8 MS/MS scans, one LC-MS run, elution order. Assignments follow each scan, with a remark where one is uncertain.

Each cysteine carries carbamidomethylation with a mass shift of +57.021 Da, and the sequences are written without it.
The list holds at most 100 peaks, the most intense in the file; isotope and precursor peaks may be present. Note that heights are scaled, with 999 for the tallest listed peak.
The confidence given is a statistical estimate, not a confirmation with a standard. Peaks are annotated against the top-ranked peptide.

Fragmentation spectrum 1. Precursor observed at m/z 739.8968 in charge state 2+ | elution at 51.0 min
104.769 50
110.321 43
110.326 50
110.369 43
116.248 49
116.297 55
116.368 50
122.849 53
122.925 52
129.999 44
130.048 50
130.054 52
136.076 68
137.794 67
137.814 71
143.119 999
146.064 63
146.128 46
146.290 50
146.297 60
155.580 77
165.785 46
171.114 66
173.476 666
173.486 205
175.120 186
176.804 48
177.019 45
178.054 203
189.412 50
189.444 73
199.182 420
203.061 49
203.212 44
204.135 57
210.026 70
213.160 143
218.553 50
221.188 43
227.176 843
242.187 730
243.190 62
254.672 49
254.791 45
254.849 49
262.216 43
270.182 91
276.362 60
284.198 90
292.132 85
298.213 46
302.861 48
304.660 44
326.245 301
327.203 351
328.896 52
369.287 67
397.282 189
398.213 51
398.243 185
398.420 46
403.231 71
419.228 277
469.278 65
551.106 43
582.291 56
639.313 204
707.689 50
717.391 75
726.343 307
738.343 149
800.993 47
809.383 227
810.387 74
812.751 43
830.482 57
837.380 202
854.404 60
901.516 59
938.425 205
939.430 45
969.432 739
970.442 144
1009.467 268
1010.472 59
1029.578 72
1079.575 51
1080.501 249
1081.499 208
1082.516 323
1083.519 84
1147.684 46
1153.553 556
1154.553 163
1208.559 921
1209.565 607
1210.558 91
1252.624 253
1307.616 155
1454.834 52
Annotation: nothing assigned
Top hit: no peptide assigned

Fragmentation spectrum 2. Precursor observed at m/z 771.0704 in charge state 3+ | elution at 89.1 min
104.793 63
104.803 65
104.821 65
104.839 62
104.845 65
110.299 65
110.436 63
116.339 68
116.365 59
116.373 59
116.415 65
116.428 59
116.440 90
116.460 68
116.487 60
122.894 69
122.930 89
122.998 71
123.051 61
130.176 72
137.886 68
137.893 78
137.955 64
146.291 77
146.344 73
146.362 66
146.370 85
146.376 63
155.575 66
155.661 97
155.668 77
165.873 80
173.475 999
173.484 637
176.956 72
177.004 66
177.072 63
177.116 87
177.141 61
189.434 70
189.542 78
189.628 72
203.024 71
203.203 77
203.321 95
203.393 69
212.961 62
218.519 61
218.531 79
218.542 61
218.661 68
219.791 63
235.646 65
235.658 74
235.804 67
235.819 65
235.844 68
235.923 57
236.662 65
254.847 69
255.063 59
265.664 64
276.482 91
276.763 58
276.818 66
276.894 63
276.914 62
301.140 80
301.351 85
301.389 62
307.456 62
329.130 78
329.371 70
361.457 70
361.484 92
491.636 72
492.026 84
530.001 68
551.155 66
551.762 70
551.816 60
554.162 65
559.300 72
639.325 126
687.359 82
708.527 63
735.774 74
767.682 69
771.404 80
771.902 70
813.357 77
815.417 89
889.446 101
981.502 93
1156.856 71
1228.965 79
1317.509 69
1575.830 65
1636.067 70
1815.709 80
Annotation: 559.300 y5+; 687.359 y6+ +Q; 815.417 y7+ +Q; 639.325 b5+
Top hit: ERQPQPPFITSTLQQAANQR with an M+1 precursor (prob. 60%)

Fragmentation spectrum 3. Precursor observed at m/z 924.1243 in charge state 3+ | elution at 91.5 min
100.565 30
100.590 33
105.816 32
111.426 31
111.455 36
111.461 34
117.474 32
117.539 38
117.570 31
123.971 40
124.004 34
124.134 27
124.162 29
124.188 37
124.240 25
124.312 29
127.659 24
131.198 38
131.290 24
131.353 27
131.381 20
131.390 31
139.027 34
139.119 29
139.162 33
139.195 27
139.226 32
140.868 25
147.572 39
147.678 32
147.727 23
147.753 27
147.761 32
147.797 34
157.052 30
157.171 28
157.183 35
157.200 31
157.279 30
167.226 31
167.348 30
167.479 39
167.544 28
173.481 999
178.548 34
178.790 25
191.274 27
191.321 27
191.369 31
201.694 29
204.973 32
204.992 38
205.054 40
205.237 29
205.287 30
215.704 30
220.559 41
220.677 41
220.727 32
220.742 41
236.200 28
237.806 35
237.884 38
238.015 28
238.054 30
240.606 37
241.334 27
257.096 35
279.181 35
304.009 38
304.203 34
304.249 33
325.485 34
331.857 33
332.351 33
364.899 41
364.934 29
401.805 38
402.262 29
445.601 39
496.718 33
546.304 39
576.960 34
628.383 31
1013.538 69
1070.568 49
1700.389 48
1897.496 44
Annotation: 546.304 y5+; 1013.538 y10+; 1070.568 y11+ +G
Top hit: DTLEEYSTYQSLAVVGPDGVVVASNR with an M+1 precursor (prob. 60%)

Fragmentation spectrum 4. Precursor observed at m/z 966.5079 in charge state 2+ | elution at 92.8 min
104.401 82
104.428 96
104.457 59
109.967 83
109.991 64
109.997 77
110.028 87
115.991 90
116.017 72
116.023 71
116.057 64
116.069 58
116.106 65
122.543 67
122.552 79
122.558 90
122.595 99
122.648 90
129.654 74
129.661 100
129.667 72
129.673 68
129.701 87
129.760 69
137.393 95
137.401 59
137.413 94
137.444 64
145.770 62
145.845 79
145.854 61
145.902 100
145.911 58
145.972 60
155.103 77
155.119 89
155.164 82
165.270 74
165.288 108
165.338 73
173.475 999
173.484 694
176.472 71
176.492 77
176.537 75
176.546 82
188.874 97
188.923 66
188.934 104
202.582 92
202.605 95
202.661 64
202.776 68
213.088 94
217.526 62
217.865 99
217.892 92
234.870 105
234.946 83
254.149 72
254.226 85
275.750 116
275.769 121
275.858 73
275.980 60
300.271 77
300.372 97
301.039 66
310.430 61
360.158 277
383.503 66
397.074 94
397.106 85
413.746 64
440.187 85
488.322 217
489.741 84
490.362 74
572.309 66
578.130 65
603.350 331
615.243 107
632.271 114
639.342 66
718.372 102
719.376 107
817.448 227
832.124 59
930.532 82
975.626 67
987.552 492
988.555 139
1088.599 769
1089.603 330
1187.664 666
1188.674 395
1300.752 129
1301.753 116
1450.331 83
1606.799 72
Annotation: 488.322 y4+; 603.350 y5+ +D; 718.372 y6+ +N(+0.98); 817.448 y7+ +V; 930.532 y8+ +I; 987.552 y9+ +G; 1088.599 y10+ +T; 1187.664 y11+ +V; 1300.752 y12+ +I; 632.271 b6+; 615.243 b6-NH3+; 360.158 int(PDF); 572.309 int(PDFIV); 988.555 y9+ iso1; 1089.603 y10+ iso1; 1188.674 y11+ iso1; 1301.753 y12+ iso1
Top hit: TGNPDFIVTGIVN(+0.98)DVTLR (prob. 99%)
Modifications: deamidation on N13
Chemical formula: C85H138N22O29
Monoisotopic mass: 1931.0000 Da
Protein match: Lipoprotein, putative (DVU_0761, Q72E18)

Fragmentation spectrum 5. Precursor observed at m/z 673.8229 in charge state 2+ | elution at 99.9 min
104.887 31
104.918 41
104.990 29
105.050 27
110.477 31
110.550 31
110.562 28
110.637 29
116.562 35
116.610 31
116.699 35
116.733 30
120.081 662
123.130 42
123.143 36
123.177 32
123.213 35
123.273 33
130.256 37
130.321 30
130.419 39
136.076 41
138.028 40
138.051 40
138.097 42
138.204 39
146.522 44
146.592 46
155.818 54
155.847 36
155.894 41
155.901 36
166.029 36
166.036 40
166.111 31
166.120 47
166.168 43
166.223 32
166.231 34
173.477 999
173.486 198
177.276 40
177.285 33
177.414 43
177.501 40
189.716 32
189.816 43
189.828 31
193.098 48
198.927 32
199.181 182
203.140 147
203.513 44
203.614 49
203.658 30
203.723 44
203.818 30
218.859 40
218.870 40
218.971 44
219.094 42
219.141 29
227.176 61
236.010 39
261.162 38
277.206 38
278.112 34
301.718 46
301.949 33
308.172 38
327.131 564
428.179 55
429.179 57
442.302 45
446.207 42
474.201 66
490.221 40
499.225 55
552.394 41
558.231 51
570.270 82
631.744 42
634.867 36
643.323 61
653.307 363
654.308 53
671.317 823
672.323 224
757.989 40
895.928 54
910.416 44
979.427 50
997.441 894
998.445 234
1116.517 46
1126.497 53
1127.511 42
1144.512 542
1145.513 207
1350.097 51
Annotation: 203.140 y2+ +IA; 308.172 b3+ +HGI; 570.270 b5+ +DF; 671.317 b6+ +T; 997.441 b9+ +PND; 499.225 b9++; 1144.512 b10+ +F; 653.307 b6-H2O+; 979.427 b9-H2O+; 490.221 b9-H2O++; 1126.497 b10-H2O+; 643.323 a6+; 1116.517 a10+; 261.162 int(FI); 327.131 int(PND); 428.179 int(TPND); 474.201 int(PNDF); 120.081 imm. F; 654.308 b6-H2O+ iso1; 672.323 b6+ iso1; 998.445 b9+ iso1; 1145.513 b10+ iso1
Top hit: HGIDFTPNDFIA (prob. 65%)

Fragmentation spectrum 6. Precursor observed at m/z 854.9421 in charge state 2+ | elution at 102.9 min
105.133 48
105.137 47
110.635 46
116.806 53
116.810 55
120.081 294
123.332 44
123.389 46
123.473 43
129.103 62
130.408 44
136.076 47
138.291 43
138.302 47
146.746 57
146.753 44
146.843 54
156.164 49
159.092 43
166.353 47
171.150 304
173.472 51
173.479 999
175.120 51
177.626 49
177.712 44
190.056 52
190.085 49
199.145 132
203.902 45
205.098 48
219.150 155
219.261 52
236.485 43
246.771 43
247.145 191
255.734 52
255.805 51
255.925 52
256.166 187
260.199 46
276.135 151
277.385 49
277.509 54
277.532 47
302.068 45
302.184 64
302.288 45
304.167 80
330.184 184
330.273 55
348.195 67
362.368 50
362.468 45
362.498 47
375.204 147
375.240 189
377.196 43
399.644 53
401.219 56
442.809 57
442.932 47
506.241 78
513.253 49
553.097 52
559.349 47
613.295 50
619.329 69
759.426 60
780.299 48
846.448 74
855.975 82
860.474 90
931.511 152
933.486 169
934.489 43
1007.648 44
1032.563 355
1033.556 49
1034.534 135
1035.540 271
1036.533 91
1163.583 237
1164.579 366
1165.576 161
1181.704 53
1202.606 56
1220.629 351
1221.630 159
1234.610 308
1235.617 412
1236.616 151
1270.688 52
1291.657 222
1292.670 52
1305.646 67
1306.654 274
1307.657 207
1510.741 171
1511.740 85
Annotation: 175.120 y1+ +R; 377.196 y3+ +AM; 506.241 y4+ +E; 619.329 y5+ +I; 846.448 y7+ +NL; 933.486 y8+ +S; 1034.534 y9+ +T; 1163.583 y10+ +E; 1234.610 y11+ +A; 1305.646 y12+ +A; 199.145 b2+ +VV; 256.166 b3+ +G; 171.150 a2+; 276.135 int(GFA); 304.167 int(VGF); 375.204 int(VGFA); 120.081 imm. F; 934.489 y8+ iso1; 1035.540 y9+ iso1; 1164.579 y10+ iso1; 1165.576 y10+ iso2; 1235.617 y11+ iso1; 1236.616 y11+ iso2; 1306.654 y12+ iso1; 1307.657 y12+ iso2
Top hit: VVGFAAETSNLIEAMR with an M+1 precursor (prob. 99%)
Modifications: none
Chemical formula: C74H122N20O24S
Monoisotopic mass: 1706.8662 Da
Protein match: Coenzyme A biosynthesis bifunctional protein CoaBC (coaBC, Q725S1)

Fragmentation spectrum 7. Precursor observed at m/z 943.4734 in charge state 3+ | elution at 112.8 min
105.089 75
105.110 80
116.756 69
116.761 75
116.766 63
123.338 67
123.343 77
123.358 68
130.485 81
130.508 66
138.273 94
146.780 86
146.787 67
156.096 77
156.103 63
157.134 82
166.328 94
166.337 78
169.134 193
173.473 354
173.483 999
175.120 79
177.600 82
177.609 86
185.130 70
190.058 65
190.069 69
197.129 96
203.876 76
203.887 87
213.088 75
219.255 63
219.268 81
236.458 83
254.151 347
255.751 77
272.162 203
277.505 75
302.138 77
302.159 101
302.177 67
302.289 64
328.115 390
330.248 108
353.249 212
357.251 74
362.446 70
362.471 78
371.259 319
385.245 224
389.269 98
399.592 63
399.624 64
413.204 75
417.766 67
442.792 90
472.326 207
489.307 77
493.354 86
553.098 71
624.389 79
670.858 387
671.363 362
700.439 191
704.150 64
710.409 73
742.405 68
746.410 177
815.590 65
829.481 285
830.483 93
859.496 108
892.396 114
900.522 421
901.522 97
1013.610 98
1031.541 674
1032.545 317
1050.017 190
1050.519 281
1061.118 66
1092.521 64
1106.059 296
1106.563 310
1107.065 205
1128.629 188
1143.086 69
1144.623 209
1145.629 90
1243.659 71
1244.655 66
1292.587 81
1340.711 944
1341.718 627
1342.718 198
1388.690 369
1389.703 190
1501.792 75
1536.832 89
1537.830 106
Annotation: 175.120 y1+ +R; 472.326 y4+ +AIL; 700.439 y6+ +EV; 829.481 y7+ +E; 900.522 y8+ +A; 1013.610 y9+ +L; 1128.629 y10+ +D; 1243.659 y11+ +D; 1340.711 y12+ +P; 670.858 y12++; 1536.832 y14+ +PV; 185.130 b2+ +AL; 892.396 b9+; 1292.587 b13+; 157.134 a2+; 254.151 int(AVT-H2O); 272.162 int(AVT); 302.138 int(TEA); 328.115 int(PDD); 671.363 y12++ iso1; 830.483 y7+ iso1; 901.522 y8+ iso1; 1244.655 y11+ iso1; 1341.718 y12+ iso1; 1342.718 y12+ iso2; 1537.830 y14+ iso1
Top hit: ALMFGEN(+0.98)GAVTEAPVPDDLAEEVAILR (prob. 90%)
Modifications: deamidation on N7
Chemical formula: C124H198N30O43S
Monoisotopic mass: 2827.3950 Da
Protein match: Elongation factor G (DVU_0881, Q72DP8)

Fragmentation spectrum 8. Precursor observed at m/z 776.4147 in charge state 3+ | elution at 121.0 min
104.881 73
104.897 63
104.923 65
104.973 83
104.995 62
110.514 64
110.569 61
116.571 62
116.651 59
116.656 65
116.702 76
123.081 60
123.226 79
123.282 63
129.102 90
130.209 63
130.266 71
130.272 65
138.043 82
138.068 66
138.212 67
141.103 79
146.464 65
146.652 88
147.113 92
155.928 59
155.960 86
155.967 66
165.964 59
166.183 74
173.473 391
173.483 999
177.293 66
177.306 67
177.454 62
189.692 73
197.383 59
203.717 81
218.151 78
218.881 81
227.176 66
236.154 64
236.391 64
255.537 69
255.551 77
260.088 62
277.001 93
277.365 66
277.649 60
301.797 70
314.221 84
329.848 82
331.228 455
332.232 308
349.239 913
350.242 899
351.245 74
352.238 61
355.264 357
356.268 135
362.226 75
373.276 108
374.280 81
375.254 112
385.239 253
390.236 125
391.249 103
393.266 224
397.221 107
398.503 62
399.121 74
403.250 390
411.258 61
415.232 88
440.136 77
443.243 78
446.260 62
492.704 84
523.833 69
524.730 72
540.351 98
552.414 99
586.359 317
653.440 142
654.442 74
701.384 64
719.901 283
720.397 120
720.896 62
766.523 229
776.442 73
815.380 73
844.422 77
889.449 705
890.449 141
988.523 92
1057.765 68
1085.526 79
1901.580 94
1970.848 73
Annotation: nothing assigned
Top hit: none found

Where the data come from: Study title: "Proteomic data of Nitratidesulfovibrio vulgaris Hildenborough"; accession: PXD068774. The sample was prepared from Nitratidesulfovibrio vulgaris str. Hildenborough. The study examines how the sulfonamide antibiotic sulfamethoxazole (SMX) affects the physiology and proteome of the sulfate-reducing bacterium Nitratidesulfovibrio vulgaris Hildenborough, which transforms SMX anaerobically. Triplicate cultures grown on hydrogen plus acetate with sulfate, with or without 100 µM SMX, and SMX cultures grown with lactate and sulfate were harvested in stationary phase for label-free shotgun proteomics. Cell pellets freeze-thaw lysed, deoxycholate, DTT/IAA, in-solution trypsin digestion, BSA spike, C18 ziptip desalting; nanoLC C18 120-min gradient, Orbitrap Fusion positive mode, CID MS2 in ion trap, label-free. Sample details: strain: Hildenborough DSM 644; material: whole cell pellet; treatment: no sulfamethoxazole; dose: 0 µM; medium: hydrogen, acetate, sulfate; time: day 31, late stationary phase; extract: tryptic digest of crude extract. The peptides result from digestion with trypsin. Instrument = Orbitrap Fusion; fragmentation = HCD.